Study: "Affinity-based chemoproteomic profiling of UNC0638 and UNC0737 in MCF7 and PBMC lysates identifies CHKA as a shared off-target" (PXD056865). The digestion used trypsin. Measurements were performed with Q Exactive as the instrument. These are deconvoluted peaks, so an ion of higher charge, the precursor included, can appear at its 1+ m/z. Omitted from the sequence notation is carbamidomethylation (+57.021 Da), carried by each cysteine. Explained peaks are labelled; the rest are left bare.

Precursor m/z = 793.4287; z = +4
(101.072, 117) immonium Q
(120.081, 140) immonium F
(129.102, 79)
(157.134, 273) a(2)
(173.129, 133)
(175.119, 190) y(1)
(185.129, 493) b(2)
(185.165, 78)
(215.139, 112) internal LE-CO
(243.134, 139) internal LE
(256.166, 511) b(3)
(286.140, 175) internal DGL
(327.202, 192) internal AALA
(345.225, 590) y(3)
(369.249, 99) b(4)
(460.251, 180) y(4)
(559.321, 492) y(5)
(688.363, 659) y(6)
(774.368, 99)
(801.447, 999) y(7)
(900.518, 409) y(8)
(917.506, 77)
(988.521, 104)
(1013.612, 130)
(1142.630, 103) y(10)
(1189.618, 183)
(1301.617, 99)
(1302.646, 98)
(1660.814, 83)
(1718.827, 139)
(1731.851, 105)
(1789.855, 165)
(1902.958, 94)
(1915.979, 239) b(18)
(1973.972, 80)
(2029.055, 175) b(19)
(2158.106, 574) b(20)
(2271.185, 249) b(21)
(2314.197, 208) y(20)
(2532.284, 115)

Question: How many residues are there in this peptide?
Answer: The peptide has 29 residues.

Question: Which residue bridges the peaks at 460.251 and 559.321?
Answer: Measured gap 99.070 versus residue mass 99.068: a match to valine (V).

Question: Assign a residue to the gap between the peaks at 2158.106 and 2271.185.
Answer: A residue mass of 113.084, that of leucine or isoleucine (L/I), matches the observed gap of 113.079.

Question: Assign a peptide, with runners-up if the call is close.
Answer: LAALAAQAFPERPHENAQLELVLEVDGLR
ID confidence: 0.99

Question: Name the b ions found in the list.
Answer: b2, b3, b4, b18, b19, b20 and b21.